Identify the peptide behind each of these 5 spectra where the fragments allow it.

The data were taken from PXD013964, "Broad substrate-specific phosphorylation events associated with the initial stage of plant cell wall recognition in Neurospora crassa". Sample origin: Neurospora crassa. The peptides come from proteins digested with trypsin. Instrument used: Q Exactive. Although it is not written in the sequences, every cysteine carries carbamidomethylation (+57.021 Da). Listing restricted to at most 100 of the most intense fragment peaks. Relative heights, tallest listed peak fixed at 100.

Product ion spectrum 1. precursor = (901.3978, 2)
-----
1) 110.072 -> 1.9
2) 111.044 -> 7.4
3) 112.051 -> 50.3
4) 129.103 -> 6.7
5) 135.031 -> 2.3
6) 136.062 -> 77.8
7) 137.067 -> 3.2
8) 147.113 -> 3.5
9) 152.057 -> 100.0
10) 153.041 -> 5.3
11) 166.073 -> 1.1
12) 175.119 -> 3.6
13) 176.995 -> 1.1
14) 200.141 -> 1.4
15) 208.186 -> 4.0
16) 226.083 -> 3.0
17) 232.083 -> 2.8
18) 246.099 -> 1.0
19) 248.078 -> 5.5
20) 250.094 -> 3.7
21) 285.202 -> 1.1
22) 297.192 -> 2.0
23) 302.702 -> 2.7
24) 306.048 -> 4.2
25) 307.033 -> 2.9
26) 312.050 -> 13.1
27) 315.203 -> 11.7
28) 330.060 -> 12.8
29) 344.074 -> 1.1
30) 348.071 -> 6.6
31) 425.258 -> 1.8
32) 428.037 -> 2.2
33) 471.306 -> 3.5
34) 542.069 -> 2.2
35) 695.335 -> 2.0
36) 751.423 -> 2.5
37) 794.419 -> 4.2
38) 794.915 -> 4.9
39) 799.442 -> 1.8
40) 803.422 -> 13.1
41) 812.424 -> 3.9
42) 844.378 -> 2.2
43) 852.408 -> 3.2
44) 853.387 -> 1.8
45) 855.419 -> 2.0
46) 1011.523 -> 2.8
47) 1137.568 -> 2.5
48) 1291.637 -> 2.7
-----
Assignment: RKAS[Phospho]TVGS[Phospho]PDEAQPAK, probability 60%; alternatively RKAST[Phospho]VGS[Phospho]PDEAQPAK, probability 20%; alternatively RKAS[Phospho]T[Phospho]VGSPDEAQPAK, probability 10%
Positional isomers that this scan does not fully resolve.
Labelled peaks (first sequence):
147.113 → y1
315.203 → y3
855.419 → y8
285.202 → b2
129.103 → y1-H2O
200.141 → y2-H2O
297.192 → y3-H2O
425.258 → b4-H3PO4
852.408 → parent-H3PO4²⁺

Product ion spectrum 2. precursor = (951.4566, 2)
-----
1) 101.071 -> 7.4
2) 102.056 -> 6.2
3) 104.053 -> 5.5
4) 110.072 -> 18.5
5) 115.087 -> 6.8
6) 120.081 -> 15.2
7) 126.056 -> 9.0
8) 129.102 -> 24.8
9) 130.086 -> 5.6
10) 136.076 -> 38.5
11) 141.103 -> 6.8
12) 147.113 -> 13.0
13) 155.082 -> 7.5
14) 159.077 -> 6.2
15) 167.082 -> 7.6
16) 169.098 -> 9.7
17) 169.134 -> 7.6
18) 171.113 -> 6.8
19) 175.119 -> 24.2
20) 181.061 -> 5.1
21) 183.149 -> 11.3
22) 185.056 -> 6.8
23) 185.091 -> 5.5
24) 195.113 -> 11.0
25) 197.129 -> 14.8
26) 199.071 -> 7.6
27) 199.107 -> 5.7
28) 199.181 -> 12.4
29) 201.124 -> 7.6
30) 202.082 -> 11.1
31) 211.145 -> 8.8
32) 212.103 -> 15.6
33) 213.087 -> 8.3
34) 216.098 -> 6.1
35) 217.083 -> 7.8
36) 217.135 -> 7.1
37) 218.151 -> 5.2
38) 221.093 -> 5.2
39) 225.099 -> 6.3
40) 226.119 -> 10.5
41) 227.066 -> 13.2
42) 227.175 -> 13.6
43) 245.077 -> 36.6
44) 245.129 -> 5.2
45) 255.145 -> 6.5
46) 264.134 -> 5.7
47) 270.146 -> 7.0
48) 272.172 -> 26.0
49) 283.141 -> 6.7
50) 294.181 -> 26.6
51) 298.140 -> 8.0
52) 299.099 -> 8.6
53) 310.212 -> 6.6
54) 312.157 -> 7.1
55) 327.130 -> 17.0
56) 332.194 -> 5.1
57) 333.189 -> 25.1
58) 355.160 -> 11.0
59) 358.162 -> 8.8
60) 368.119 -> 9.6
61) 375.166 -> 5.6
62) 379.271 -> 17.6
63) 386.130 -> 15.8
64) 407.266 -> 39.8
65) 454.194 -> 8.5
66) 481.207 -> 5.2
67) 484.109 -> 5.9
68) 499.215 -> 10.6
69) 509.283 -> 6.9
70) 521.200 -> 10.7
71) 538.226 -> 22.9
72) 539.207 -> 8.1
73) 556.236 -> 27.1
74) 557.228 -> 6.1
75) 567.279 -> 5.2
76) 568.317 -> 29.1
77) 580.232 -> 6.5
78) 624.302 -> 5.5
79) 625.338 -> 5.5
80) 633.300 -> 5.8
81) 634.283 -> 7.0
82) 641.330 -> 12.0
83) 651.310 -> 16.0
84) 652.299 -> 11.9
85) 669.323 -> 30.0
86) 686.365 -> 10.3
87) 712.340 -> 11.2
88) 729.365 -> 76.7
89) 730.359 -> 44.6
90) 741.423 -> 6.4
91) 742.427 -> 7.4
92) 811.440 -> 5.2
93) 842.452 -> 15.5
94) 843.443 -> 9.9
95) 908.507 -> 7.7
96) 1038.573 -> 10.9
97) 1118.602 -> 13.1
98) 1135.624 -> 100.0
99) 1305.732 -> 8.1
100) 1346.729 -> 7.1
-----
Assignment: SNS[Phospho]DLGLPPVIPGAGNGTR, probability 85%; alternatively S[Phospho]NSDLGLPPVIPGAGNGTR, probability 15%
Positional isomers that this scan does not fully resolve.
Bonds covered: 9 of 18
Labelled peaks (first sequence):
175.119 → y1
333.189 → y3
729.365 → y8
842.452 → y9
1038.573 → y11
1135.624 → y12
568.317 → y12²⁺
1305.732 → y14
202.082 → b2
484.109 → b4
712.340 → y8-NH3
1118.602 → y12-NH3
185.056 → b2-NH3
386.130 → b4-H3PO4
499.215 → b5-H3PO4
556.236 → b6-H3PO4
669.323 → b7-H3PO4
226.119 → internal-PGA
283.141 → internal-PGAG
294.181 → internal-PPV
310.212 → internal-PVI
407.266 → internal-LPPV

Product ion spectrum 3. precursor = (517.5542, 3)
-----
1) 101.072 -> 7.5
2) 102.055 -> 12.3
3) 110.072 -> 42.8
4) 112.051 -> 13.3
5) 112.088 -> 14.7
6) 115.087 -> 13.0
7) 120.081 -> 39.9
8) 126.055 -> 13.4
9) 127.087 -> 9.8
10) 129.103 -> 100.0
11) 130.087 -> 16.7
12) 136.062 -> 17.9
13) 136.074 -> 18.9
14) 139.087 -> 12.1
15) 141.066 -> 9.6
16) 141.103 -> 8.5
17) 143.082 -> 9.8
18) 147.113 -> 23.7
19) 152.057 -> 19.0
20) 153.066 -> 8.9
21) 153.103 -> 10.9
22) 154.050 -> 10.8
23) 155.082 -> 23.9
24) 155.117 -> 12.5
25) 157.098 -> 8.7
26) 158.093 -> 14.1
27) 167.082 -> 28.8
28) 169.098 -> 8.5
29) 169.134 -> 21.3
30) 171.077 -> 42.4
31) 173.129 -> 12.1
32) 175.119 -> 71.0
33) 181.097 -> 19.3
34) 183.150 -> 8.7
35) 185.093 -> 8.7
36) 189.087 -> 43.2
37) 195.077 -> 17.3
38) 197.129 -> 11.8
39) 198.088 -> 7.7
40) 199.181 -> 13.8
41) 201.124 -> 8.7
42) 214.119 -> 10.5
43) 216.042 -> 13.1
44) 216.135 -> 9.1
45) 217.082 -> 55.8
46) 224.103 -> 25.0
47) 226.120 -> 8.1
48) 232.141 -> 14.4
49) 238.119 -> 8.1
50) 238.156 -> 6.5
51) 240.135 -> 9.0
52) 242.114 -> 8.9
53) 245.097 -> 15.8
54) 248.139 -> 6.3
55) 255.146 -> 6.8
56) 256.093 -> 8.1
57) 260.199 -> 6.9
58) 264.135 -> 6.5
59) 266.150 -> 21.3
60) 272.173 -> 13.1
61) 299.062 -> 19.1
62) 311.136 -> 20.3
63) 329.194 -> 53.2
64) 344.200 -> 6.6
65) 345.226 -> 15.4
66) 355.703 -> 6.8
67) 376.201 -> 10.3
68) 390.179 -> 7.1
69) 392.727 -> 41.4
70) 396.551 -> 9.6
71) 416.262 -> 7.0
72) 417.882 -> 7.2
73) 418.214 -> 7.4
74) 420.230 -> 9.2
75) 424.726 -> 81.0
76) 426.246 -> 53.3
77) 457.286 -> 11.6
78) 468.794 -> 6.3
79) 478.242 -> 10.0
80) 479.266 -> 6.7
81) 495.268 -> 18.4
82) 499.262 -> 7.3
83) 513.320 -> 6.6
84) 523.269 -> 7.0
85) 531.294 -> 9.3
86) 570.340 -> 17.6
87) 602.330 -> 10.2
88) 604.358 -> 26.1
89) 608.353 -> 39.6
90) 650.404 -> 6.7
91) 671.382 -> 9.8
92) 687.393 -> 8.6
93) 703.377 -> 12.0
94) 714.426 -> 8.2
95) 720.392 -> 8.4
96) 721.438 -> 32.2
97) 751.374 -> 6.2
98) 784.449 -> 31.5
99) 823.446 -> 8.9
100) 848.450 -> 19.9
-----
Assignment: S[Phospho]TAS[Phospho]PVPM[Oxidation]FKPGR, probability 65%; alternatively ST[Phospho]AS[Phospho]PVPM[Oxidation]FKPGR, probability 30%
Positional isomers that this scan does not fully resolve.
Labelled peaks (first sequence):
175.119 → y1
232.141 → y2
329.194 → y3
457.286 → y4
604.358 → y5
376.201 → y6²⁺
848.450 → y7
424.726 → y7²⁺
158.093 → y1-NH3
687.393 → y6-CH4SO
344.200 → y6-CH4SO²⁺
784.449 → y7-CH4SO
392.727 → y7-CH4SO²⁺
171.077 → b2-H3PO4
242.114 → b3-H3PO4
112.088 → immonium R-NH3
120.081 → immonium F

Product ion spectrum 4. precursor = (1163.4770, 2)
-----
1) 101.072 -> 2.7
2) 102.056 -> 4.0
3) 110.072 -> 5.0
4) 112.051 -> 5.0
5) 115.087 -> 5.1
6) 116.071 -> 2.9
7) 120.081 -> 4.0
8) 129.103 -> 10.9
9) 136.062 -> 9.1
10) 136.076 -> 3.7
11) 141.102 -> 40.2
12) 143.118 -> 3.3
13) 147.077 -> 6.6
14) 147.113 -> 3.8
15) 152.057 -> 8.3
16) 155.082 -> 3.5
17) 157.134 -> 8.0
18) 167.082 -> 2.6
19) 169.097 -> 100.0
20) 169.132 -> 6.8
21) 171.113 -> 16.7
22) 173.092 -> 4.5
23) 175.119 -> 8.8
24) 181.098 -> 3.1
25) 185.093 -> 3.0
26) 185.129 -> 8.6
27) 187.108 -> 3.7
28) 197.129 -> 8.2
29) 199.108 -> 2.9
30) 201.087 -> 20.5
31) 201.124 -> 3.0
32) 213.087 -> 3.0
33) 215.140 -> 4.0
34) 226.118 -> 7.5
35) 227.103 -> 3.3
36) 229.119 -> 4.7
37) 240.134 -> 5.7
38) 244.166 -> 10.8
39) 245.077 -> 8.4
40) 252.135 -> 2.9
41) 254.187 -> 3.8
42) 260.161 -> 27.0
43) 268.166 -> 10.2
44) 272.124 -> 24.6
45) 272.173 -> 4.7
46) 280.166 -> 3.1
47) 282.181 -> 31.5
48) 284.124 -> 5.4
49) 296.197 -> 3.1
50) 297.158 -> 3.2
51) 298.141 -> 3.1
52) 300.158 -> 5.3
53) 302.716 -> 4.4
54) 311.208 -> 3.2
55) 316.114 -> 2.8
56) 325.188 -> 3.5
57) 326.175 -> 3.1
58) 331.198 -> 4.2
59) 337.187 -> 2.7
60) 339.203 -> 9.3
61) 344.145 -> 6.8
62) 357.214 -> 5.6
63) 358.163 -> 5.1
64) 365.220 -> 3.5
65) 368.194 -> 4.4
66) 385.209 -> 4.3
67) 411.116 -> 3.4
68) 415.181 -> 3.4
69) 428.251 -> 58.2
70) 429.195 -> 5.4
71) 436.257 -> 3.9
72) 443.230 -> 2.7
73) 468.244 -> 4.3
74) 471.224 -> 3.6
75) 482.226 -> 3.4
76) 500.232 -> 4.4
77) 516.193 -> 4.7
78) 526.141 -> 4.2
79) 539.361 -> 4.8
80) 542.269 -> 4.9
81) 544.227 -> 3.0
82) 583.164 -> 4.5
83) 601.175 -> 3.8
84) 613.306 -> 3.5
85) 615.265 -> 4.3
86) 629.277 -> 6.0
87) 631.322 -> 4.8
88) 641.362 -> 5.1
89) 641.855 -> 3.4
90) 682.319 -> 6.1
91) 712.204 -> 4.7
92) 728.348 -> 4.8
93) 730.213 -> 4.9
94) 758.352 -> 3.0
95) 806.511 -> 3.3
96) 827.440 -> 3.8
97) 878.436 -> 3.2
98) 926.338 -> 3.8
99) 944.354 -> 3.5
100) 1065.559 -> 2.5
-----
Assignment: AEAIDEVETLES[Phospho]DDDGEPALGA, probability 75%; alternatively AEAIDEVET[Phospho]LESDDDGEPALGA, probability 15%
Positional isomers that this scan does not fully resolve.
Labelled peaks (first sequence):
147.077 → y2
260.161 → y3
331.198 → y4
428.251 → y5
201.087 → b2
272.124 → b3
385.209 → b4
500.232 → b5
629.277 → b6
728.348 → b7
482.226 → b5-H2O
173.092 → a2
357.214 → a4
282.181 → internal-PAL
284.124 → internal-GEP
298.141 → internal-EPA
300.158 → internal-AID
339.203 → internal-PALG
344.145 → internal-DEV
358.163 → internal-IDE
429.195 → internal-EAID
102.056 → immonium E

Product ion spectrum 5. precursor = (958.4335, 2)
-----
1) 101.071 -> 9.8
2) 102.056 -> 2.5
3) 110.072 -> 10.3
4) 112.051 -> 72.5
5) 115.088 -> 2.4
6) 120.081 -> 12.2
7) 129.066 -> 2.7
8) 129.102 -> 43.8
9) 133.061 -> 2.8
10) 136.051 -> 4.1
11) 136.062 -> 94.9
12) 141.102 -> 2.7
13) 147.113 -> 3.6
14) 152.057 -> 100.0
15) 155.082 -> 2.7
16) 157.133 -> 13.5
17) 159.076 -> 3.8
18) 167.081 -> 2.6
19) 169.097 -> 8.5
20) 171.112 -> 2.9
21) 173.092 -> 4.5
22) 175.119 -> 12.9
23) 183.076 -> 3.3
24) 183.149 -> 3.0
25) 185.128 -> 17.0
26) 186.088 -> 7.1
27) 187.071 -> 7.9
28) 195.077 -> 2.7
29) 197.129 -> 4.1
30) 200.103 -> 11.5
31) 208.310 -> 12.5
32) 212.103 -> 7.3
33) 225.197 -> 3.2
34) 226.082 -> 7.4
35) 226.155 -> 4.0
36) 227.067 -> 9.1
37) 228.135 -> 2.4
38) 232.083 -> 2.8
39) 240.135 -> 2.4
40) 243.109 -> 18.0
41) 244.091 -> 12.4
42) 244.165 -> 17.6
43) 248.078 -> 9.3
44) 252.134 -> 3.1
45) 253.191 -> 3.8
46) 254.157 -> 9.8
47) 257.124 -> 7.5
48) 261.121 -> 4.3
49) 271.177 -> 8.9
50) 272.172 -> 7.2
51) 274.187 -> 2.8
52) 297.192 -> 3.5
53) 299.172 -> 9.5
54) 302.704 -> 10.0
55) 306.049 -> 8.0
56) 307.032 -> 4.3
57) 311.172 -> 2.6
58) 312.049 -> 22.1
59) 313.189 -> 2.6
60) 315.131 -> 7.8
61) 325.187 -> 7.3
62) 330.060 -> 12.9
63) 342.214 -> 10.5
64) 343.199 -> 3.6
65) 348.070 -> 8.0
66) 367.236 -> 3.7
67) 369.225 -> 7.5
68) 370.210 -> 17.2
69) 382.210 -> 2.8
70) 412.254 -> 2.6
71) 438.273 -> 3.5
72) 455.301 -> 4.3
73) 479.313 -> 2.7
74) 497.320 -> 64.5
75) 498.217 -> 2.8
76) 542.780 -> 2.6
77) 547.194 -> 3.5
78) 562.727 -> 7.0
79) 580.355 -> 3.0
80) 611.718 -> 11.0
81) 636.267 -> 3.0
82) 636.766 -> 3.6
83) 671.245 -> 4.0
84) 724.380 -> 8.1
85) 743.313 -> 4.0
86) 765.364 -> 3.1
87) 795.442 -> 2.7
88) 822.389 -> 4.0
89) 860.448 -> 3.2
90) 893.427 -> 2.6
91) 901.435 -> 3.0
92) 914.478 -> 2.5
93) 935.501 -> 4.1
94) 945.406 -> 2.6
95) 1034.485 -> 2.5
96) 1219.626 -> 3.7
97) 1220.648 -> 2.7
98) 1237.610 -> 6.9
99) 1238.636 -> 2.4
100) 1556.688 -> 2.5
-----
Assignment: ALAGGLGS[Phospho]GTASAGST[Phospho]PRPK, probability 45%; alternatively ALAGGLGSGTAS[Phospho]AGST[Phospho]PRPK, probability 35%; alternatively ALAGGLGSGT[Phospho]ASAGST[Phospho]PRPK, probability 20%
Positional isomers that this scan does not fully resolve.
Labelled peaks (first sequence):
147.113 → y1
244.165 → y2
497.320 → y4
765.364 → y6
822.389 → y7
893.427 → y8
185.128 → b2
313.189 → b4
370.210 → b5
129.102 → y1-H2O
226.155 → y2-H2O
479.313 → y4-H2O
580.355 → y5-H3PO4
795.442 → y8-H3PO4
1034.485 → y10-NH3
157.133 → a2
342.214 → a5